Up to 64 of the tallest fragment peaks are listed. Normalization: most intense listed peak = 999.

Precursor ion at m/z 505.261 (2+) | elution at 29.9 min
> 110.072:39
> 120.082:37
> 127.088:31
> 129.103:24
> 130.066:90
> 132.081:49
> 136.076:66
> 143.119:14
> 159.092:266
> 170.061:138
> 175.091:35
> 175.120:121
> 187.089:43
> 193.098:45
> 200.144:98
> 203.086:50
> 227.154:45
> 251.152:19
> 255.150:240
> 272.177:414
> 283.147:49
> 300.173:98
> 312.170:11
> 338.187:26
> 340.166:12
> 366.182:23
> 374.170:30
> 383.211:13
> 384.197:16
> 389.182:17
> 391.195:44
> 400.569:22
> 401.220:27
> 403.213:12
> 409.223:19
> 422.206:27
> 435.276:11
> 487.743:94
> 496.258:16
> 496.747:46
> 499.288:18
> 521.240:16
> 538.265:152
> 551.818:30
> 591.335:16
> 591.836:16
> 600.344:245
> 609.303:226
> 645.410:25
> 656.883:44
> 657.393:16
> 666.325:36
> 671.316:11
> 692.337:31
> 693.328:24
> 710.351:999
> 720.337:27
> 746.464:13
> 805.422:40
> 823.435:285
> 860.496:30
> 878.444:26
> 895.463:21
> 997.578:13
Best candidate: WLTAFSER
Certainty: 0.99
Other candidates: none found
Calculated mass: 1008.5029 Da; Matched intensity: 60%; Bond coverage: 6 of 7; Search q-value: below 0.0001; From protein: Ribosomal methyltransferase (C3Y92_08205, A0A4P6HJ50); Residues: 291-298; Neutral mass: 1008.507 Da; Order not fixed by the main ion series: S6-E7
Fragment assignments: {"120.082": "F immonium", "159.092": "W immonium", "175.120": "y1", "272.177": "a2", "300.173": "b2", "374.170": "y3-NH3", "383.211": "b3-H2O", "391.195": "y3", "401.220": "b3", "403.213": "y7-H2O^2+", "496.258": "precursor-H2O^2+", "496.747": "precursor-NH3^2+", "521.240": "y4-NH3", "538.265": "y4", "609.303": "y5", "692.337": "y6-H2O", "693.328": "y6-NH3", "710.351": "y6", "805.422": "y7-H2O", "823.435": "y7"}

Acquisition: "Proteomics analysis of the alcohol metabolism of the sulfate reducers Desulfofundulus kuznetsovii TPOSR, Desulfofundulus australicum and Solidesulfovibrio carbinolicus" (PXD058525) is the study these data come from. For digestion, trypsin was used. These are HCD spectra acquired on Orbitrap Exploris 480.